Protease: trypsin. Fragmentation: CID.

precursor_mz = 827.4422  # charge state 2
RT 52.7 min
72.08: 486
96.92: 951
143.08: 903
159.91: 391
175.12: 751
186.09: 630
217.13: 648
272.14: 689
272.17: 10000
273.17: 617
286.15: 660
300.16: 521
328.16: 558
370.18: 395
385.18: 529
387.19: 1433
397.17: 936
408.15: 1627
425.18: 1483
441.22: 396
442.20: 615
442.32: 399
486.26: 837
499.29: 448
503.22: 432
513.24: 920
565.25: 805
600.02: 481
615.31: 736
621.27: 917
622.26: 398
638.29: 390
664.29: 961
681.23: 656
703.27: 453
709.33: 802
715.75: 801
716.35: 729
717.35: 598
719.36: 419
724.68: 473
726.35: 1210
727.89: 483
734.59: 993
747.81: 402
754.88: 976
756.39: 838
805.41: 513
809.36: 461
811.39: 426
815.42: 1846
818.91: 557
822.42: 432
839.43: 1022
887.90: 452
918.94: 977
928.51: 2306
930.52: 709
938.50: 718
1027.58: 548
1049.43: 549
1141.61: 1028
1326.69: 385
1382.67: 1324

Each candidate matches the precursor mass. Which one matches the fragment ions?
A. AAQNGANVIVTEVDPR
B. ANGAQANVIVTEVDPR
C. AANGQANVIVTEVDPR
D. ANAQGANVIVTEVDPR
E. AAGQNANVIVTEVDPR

AAGQNANVIVTEVDPR, option E. Series b and y, matched ions: 19 for A, 17 for B, 18 for C, 18 for D and 21 for E.

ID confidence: 90%
Assigned peaks: 72.08 (immonium V), 143.08 (b2), 175.12 (y1), 186.09 (internal GQ), 272.17 (y2), 300.16 (a4), 328.16 (b4), 370.18 (y3-NH3), 387.19 (y3), 425.18 (b5-NH3), 442.20 (b5), 486.26 (y4), 513.24 (b6), 615.31 (y5), 709.33 (b8-NH3), 716.35 (y6), 719.36 (y13-NH3++), 726.35 (b8), 727.89 (y13++), 756.39 (y14++), 815.42 (y7), 818.91 (precursor-NH3++), 822.42 (b9-NH3), 839.43 (b9), 928.51 (y8), 938.50 (b10), 1027.58 (y9), 1141.61 (y10), 1326.69 (y12), 1382.67 (b14)